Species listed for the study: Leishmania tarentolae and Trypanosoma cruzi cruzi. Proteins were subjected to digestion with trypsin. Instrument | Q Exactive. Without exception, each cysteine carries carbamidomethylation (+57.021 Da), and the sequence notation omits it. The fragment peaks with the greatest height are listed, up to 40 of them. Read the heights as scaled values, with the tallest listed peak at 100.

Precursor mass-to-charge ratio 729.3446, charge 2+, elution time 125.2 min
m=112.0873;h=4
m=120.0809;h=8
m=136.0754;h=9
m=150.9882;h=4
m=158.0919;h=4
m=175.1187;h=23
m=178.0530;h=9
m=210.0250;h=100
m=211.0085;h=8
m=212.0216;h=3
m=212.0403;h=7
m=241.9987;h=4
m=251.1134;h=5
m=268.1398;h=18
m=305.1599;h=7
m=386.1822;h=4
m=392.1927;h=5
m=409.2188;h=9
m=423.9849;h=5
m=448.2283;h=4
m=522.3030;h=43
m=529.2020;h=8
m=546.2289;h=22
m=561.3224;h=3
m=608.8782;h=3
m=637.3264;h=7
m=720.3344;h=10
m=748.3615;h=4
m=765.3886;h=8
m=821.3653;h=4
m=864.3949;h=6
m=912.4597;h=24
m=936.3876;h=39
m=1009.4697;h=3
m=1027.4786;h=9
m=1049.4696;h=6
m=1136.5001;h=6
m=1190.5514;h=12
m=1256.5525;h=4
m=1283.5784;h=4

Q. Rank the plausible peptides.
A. [-17.0265]-QRYDFQDLSFR [99%]

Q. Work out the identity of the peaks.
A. y1 (175.12), y3 (409.22), y4 (522.30), y5 (637.33), y6 (765.39), y7 (912.46), y8 (1027.48), y9 (1190.55), b2 (268.14), b4 (546.23), b6 (821.37), b7 (936.39), b8 (1049.47), b9 (1136.50), b10 (1283.58), y1-17 (158.09), y2-17 (305.16), y3-17 (392.19), y6-17 (748.36), y8-18 (1009.47), b2-17 (251.11), b4-17 (529.20), precursor-18^2 (720.33), immonium R-17 (112.09), immonium F (120.08), immonium Y (136.08)

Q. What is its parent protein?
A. Uncharacterized protein (C4B63_84g23, A0A2V2UUB6, Trypanosoma cruzi), residues 124 to 134; number of other genes with the same peptide: 2.